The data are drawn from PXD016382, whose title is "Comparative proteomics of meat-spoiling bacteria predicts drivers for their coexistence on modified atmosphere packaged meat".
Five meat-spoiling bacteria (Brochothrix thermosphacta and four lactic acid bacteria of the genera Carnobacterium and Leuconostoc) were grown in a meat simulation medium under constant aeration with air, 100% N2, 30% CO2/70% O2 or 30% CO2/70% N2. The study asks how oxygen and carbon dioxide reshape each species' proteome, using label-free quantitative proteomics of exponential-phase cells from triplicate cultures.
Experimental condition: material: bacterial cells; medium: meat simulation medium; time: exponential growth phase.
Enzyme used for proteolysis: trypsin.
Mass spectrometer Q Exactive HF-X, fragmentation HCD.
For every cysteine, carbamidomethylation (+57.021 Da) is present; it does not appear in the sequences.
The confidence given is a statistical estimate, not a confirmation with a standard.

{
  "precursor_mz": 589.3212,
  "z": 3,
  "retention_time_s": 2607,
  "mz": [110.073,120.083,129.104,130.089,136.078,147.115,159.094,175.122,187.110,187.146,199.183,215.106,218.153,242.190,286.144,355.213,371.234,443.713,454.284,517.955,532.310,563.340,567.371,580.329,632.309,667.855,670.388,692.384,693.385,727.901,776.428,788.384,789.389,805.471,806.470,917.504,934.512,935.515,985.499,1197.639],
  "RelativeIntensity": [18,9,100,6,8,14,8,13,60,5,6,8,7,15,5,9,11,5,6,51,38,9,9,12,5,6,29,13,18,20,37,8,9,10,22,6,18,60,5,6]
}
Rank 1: DVPDFRPGDTVIVHAK (99%)
Calculated monoisotopic mass: 1764.9159 Da; Matched intensity: 54%; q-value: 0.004; Observed mass: 1764.942 Da; Peptide ends: one end was not made by the enzyme
Peak identities: y1-H2O 129.104; a2 187.110; y14³⁺ 517.955; y14²⁺ 776.428; y12²⁺ 670.388; y13²⁺ 727.901; immonium H 110.073; y1 147.115; y5 567.371; y3 355.213; immonium F 120.083; b2 215.106; y2 218.153; y4 454.284; y1-NH3 130.089